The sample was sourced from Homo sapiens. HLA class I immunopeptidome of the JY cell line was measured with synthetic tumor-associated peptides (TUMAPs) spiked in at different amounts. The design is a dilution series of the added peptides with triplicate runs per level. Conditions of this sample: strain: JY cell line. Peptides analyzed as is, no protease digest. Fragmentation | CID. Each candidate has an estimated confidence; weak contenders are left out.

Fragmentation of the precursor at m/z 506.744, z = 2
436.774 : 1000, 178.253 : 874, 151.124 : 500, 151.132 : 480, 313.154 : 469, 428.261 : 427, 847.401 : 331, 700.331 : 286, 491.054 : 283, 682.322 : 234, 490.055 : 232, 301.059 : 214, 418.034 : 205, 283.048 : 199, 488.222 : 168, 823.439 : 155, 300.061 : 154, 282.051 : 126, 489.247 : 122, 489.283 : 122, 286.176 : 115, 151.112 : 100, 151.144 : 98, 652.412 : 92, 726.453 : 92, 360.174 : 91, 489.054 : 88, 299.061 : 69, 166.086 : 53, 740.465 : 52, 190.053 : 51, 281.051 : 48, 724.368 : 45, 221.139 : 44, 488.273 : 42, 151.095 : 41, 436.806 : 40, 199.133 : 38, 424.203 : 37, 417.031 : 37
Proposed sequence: [Acetyl]-M[Oxidation]VNPTVFF (99%)
Mods: acetylation on the N-terminus and oxidation on M1; Elemental formula: C48H69N9O13S; Monoisotopic mass: 1011.4736 Da; Explained intensity: 21%; Cleavages seen: 4 of 7; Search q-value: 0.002; Order not fixed by the main ion series: N3-V6
Fragment matches:
y1	166.086
b1	190.053
y2	313.154
b6-H2O	682.322
b6	700.331
y6	724.368
y7	823.439
b7	847.401